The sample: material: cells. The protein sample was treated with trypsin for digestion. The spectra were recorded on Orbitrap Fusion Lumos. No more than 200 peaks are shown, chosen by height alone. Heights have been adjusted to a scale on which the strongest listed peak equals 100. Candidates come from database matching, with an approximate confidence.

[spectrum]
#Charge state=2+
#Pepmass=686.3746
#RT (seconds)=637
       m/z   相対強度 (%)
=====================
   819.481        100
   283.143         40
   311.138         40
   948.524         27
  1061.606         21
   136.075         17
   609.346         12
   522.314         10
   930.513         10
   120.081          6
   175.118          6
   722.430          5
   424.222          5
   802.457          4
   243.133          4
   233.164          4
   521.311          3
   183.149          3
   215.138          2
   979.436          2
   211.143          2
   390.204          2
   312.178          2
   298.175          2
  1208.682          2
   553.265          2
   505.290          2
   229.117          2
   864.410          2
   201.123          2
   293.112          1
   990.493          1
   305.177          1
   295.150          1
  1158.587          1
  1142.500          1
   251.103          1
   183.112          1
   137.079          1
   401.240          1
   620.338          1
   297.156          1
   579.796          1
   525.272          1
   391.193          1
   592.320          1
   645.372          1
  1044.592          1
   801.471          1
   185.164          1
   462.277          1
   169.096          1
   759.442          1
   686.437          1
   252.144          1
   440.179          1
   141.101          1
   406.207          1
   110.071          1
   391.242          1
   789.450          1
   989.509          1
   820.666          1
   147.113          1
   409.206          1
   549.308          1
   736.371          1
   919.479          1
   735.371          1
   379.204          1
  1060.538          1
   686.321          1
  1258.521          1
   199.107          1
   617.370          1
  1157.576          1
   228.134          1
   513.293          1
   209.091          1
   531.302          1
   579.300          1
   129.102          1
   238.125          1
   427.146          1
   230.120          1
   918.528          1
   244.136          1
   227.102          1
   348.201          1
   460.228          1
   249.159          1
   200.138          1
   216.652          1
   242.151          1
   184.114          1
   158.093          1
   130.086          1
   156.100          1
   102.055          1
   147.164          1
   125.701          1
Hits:
1. YFIEPLSPIHR	99%
Formula: C66H98N16O16; Precursor error: -0.0 ppm; Matched intensity: 88%; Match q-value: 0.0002; Precursor neutral mass: 1370.735 Da; Residues whose order the peaks leave open: P8-I9
Assignments: 819.481 -> y7+ | 283.143 -> a2+ | 311.138 -> b2+ | 948.524 -> y8+ | 1061.606 -> y9+ | 136.075 -> immonium Y | 609.346 -> y5+ | 522.314 -> y4+ | 930.513 -> y8-H2O+ | 120.081 -> immonium F | 175.118 -> y1+ | 722.430 -> y6+ | 424.222 -> b3+ | 802.457 -> y7-NH3+ | 243.133 -> int. IE | 183.149 -> int. PL-CO | 215.138 -> int. IE-CO | 211.143 -> int. PL | 390.204 -> int. FIE | 312.178 -> y2+ | 298.175 -> int. PLS | 1208.682 -> y10+ | 553.265 -> b4+ | 505.290 -> y4-NH3+ | 201.123 -> int. LS | 305.177 -> y5++ | 295.150 -> y2-NH3+ | 183.112 -> int. LS-H2O | 137.079 -> immonium Y M+1 | 401.240 -> y7-H2O++ | 525.272 -> a4+ | 592.320 -> y5-NH3+ | 645.372 -> int. PLSPIH | 1044.592 -> y9-NH3+ | 801.471 -> y7-H2O+ | 406.207 -> b3-H2O+ | 110.071 -> immonium H | 199.107 -> int. EP-CO | 209.091 -> int. EP-H2O | 244.136 -> int. IE M+1 | 227.102 -> int. EP | 348.201 -> int. PIH | 184.114 -> int. LS-H2O M+1 | 158.093 -> y1-NH3+ | 102.055 -> immonium E